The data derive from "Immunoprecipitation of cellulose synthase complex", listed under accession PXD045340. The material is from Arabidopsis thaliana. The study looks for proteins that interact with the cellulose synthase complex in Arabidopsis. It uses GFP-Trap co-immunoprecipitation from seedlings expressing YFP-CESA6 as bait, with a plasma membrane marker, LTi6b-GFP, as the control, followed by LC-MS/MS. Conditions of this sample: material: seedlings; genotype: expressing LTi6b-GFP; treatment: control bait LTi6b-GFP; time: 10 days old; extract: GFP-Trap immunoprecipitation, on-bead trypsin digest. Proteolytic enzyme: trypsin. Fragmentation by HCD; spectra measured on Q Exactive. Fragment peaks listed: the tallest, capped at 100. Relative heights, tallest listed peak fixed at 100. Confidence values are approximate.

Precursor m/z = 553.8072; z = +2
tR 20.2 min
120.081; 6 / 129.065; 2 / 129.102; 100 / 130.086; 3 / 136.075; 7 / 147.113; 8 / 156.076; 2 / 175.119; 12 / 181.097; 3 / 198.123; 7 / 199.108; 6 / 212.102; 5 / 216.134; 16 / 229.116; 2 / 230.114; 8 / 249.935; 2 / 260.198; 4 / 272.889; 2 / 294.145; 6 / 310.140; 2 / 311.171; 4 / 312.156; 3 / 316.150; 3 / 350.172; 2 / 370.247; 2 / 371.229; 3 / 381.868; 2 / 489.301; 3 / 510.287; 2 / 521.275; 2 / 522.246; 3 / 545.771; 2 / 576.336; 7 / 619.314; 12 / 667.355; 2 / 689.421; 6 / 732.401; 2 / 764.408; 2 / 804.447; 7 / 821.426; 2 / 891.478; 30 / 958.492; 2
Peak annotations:
y1-H2O 129.102
y1-NH3 130.086
y1 147.113
b2-H2O 198.123
b2-NH3 199.108
b2 216.134
y2 260.198
int SDL 316.150
y3-H2O 370.247
y3-NH3 371.229
y4 489.301
y9^2 510.287
y5 576.336
y6 689.421
y7 804.447
y8 891.478
Likeliest peptide: SKSDLSTQLK
Assignment confidence: confident
Precursor error: +1.8 ppm | Residues whose order the peaks leave open: T7-Q8